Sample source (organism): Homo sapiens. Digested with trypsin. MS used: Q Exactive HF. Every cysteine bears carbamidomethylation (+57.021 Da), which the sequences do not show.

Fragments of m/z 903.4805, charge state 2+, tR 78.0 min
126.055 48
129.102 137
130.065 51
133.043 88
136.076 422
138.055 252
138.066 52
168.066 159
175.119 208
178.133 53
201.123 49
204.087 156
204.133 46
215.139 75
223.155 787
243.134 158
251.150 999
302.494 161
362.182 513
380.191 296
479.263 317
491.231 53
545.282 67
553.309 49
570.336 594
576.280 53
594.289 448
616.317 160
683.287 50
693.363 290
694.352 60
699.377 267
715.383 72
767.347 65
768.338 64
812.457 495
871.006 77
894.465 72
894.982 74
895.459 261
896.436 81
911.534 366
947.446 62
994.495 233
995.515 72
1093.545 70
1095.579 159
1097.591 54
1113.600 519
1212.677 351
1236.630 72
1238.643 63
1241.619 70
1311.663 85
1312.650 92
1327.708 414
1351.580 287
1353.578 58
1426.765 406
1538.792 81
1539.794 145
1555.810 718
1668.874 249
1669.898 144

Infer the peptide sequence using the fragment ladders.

The 2+ precursor ion, m/z 903.4805, has neutral mass 1804.946 Da.

The y series goes from the C-terminus, and its starting value is water plus a proton (19.018):
y1 175.119: +156.101 = R
y 570.336: +395.217 = a gap of unknown composition
y 699.377: +129.041 = E
y 812.457: +113.080 = L/I
y 911.534: +99.077 = V
y 1113.600: +202.066 = possibly A + M, or D + S
y 1212.677: +99.077 = V
y 1327.708: +115.031 = D
y 1426.765: +99.057 = V
y 1555.810: +129.045 = E
Gap between the last y ion and the whole peptide (MH+): 250.14 = possibly H + L/I

Series: b; read from: N-terminus; start: a proton (1.007):
b2 251.150: +250.143 = possibly H + L/I
b3 380.191: +129.041 = E
b4 479.263: +99.072 = V
b5 594.289: +115.026 = D
b6 693.363: +99.074 = V
b 994.495: +301.132 = a gap of unknown composition
b 1236.630: +242.135 = possibly E + L/I, or K + N

Putting the steps together: <gap 250.143>EVDV<gap 202.066>VLE<gap 395.217>R. This is not a full sequence. Any L could be I.

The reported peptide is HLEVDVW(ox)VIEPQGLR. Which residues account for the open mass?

The gap of 250.143 is HL, calculated 250.143.
The gap of 202.066 is W(ox), calculated 202.074.
The gap of 395.217 is PQGL, calculated 395.217.
Peptide mass: 1804.947 Da (calculated).

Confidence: good
Annotated peaks: 175.119 y1, 215.139 int. LE-CO, 223.155 a2, 243.134 int. LE, 251.150 b2, 362.182 b3-H2O, 380.191 b3, 479.263 b4, 545.282 b9-H2O^2+, 553.309 y5-NH3, 570.336 y5, 576.280 b5-H2O, 594.289 b5, 693.363 b6, 699.377 y6, 812.457 y7, 894.465 prec-H2O^2+, 894.982 prec-NH3^2+, 911.534 y8, 994.495 b8, 1095.579 y9-H2O, 1113.600 y9, 1212.677 y10, 1236.630 b10, 1327.708 y11, 1426.765 y12, 1538.792 y13-NH3, 1539.794 y13-NH3 isotope, 1555.810 y13, 1668.874 y14